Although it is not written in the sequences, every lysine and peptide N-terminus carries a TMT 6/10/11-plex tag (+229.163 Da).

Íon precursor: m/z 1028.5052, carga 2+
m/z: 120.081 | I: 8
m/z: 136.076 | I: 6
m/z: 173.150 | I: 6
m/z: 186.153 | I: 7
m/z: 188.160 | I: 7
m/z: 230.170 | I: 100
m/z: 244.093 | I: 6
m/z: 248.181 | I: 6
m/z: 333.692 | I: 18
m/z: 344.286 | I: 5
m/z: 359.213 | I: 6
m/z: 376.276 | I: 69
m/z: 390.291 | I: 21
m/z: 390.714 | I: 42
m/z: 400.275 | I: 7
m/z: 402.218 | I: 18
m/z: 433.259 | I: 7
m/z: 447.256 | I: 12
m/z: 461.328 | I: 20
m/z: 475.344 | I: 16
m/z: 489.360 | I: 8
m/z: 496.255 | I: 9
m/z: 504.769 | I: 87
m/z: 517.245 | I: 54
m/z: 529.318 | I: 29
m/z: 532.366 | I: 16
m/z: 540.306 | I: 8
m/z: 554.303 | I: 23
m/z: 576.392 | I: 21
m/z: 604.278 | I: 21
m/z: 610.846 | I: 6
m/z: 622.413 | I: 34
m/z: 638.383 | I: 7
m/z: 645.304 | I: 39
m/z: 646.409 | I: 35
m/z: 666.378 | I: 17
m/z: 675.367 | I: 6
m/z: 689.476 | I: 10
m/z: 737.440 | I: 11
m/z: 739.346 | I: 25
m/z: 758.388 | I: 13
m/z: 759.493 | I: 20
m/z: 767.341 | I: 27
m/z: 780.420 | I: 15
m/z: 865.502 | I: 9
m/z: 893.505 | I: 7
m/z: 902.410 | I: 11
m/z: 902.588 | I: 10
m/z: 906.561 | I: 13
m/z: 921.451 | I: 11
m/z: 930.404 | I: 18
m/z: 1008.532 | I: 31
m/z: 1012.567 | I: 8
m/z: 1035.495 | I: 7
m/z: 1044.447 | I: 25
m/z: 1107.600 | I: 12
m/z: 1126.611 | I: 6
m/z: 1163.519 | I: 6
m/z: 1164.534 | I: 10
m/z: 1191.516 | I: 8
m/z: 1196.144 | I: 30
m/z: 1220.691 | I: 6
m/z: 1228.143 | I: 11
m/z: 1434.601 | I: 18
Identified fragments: y1 +K = 376.276; y2 +V = 475.344; y3 +F = 622.413; y4 +D = 737.440; y5 +Q = 865.502; y6 +F = 1012.567; y7 +N = 1126.611; b2 +GD = 402.218; b3 +D = 517.245; b4 +S = 604.278; b5 +Y = 767.341; b6 +Y = 930.404; b7 +N = 1044.447; b8 +F = 1191.516; b10 +QD = 1434.601; a5 = 739.346; a6 = 902.410; a8 = 1163.519; imm F = 120.081; imm Y = 136.076; intact tag = 230.170
Top hit: GDDSYYNFQDFVK (prob. 0.99)
Molecular formula: C89[13C]8H136N18[15N]2O29
Precursor mass error: -1.6 ppm
Measured neutral mass: 2054.996 Da

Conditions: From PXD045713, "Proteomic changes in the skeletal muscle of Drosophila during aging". Sample origin: Drosophila melanogaster. Recorded for this sample: run type: fraction series; strain: w1118; material: thorax (skeletal muscle), male; mixed conditions: age 1 week and 8 weeks; fraction: 15. Enzyme used for proteolysis: trypsin. For these measurements the instrument was Orbitrap Fusion and fragmentation was done by HCD.